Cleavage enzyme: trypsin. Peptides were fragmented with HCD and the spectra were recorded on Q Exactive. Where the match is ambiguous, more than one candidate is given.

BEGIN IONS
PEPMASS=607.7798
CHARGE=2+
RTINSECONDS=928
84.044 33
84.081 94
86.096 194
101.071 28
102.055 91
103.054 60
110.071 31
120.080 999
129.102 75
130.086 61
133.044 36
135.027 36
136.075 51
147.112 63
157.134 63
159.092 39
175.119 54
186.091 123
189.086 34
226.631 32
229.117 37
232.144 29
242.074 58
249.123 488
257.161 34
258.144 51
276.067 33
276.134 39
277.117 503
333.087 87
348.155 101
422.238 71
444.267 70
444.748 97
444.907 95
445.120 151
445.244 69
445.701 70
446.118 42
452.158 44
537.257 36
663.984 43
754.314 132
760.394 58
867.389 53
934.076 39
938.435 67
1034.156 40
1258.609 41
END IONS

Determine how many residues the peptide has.
10 residues.

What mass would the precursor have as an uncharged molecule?
Evaluating 2 × (m/z − 1.00728) gives 1213.545 Da.

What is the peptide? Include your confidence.
FEALGC(cam)DFQK
Conf.: firm

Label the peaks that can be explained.
84.044 imm. E-H2O | 84.081 imm. K-NH3 | 86.096 imm. L/I | 101.071 imm. Q | 102.055 imm. E | 120.080 imm. F | 129.102 y1-H2O | 130.086 y1-NH3 | 133.044 imm. C(cam) | 147.112 y1 | 249.123 a2 | 257.161 y2-H2O | 258.144 y2-NH3 | 276.134 int(FQ) | 277.117 b2 | 333.087 int(GC(cam)D) | 348.155 b3 | 422.238 y3 | 754.314 y6 | 938.435 y8

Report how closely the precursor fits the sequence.
We calculate m/z 607.7792, so the error is +1.1 ppm.

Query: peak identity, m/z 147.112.
The m/z 147.112 peak is y1, meaning the last residue (K), charge 1+.